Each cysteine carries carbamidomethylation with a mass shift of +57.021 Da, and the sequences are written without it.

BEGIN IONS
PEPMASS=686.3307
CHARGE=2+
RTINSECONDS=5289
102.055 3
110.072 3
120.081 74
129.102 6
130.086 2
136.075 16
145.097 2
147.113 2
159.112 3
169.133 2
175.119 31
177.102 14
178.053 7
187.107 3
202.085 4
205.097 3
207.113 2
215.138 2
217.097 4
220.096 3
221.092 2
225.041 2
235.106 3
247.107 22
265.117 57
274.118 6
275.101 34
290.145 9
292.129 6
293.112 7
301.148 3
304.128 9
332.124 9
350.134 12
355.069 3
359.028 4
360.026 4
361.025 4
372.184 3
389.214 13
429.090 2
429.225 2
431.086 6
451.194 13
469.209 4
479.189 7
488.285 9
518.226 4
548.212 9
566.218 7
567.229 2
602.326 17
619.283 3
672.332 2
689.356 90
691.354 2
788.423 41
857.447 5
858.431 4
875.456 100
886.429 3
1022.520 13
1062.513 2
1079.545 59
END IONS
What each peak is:
875.456,y8
689.356,y6
120.081,imm. F
1079.545,y10
265.117,a2
788.423,y7
275.101,b2-H2O
175.119,y1
602.326,y5
136.075,imm. Y
177.102,internal GF-CO
389.214,y3
1022.520,y9
350.134,b3
332.124,b3-H2O
488.285,y4
290.145,y2
293.112,b2
566.218,b5-H2O
479.189,b4-H2O
274.118,internal GFS-H2O
292.129,internal GFS
857.447,y8-H2O
217.097,internal FS-H2O
858.431,y8-NH3
235.106,internal FS
102.055,a1
205.097,internal GF
187.107,internal SV
301.148,internal VSN
159.112,internal SV-CO
372.184,y3-NH3
672.332,y6-NH3
207.113,internal FS-CO
1062.513,y10-NH3
221.092,internal YG
429.225,y8-H2O 2+
Possible peptides: {"EYGFSVSNVVDR": "99%"}
Error: +0.1 ppm
Intensity explained: 84%
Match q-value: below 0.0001
Protein match: Transketolase (BATR1942_06975, A0ABM5LWU4)
Location: 649-660
Order not fixed by the main ion series: E1-Y2

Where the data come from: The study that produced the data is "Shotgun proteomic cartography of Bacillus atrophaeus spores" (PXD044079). Biological source: Bacillus atrophaeus ATCC 9372. Sample conditions: strain: ATCC 9372; material: spores; extract: SDS-PAGE single band, trypsin digest. Proteins were subjected to digestion with trypsin. For these measurements the instrument was Q Exactive HF.